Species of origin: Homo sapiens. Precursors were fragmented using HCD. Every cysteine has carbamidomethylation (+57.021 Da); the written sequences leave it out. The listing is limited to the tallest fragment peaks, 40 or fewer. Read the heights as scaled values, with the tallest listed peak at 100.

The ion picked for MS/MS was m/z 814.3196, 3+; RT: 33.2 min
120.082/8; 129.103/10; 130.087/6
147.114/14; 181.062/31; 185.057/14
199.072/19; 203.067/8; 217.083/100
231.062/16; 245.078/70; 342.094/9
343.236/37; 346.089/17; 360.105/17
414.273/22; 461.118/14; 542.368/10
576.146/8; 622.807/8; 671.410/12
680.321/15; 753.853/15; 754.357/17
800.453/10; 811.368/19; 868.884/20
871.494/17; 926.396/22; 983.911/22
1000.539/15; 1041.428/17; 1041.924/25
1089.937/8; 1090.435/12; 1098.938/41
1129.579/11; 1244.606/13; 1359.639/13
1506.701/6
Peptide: DEDDDDDDFDDEEAEEKAPVK
How sure: firm
Other candidates: none found
Mods: none
Calculated monoisotopic mass: 2439.9198 Da
Mass error: +7.0 ppm
Cleavages seen: 18 of 20
Fragment ions:
Imm-F	120.08
y1-H2O	129.10
y1-NH3	130.09
y1	147.11
internal DD-CO	203.07
a2	217.08
internal DD	231.06
b2	245.08
b3-H2O	342.09
y3	343.24
internal DDD	346.09
b3	360.11
y4	414.27
internal DDDD	461.12
y5	542.37
y11^2+	622.81
y6	671.41
y12^2+	680.32
y13^2+	753.85
y13^2+ M+1	754.36
y7	800.45
y14^2+	811.37
y15^2+	868.88
y8	871.49
y16^2+	926.40
y17^2+	983.91
y9	1000.54
y18^2+	1041.43
y18^2+ M+1	1041.92
y19-H2O^2+	1089.94
y19-H2O^2+ M+1	1090.44
y19^2+	1098.94
y10	1129.58
y11	1244.61
y12	1359.64
y13	1506.70